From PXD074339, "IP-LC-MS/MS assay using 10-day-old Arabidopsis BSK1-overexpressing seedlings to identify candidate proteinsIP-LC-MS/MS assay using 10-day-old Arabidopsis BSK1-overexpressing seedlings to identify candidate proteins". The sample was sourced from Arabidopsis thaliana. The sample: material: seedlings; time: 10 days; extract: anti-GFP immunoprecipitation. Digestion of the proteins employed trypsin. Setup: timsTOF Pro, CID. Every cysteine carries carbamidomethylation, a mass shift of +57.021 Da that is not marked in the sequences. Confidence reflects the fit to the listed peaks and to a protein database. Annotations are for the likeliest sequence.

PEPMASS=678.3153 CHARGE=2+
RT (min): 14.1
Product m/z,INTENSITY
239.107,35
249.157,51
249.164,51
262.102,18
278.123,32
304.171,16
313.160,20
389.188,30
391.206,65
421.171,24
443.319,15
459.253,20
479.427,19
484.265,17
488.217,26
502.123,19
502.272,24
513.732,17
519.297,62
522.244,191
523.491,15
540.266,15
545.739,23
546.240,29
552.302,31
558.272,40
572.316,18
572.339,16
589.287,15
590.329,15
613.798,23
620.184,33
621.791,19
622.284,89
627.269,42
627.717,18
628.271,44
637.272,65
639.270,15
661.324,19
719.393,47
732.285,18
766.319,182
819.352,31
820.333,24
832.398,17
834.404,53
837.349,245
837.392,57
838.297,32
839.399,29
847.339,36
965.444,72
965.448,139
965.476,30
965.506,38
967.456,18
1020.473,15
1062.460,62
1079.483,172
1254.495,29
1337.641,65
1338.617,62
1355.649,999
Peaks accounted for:
mz,ion
837.349,y7+
522.244,y4+
766.319,y6+
1079.483,y9+
965.444,y8+
637.272,y5+
391.206,b3+
519.297,b4+
1062.460,y9-NH3+
834.404,b7+
249.157,a2+
719.393,b6+
819.352,y7-H2O+
820.333,y7-NH3+
502.272,b4-NH3+
621.791,y10++
572.316,b5-H2O+
590.329,b5+
Call: LYNKAEDSMER
Estimated probability: 0.99
Formula: C56H90N16O21S; Calculated monoisotopic mass: 1354.6187 Da; Mass error: -2.0 ppm; Backbone bonds with an ion: 7 of 10; Measured neutral mass: 1354.616 Da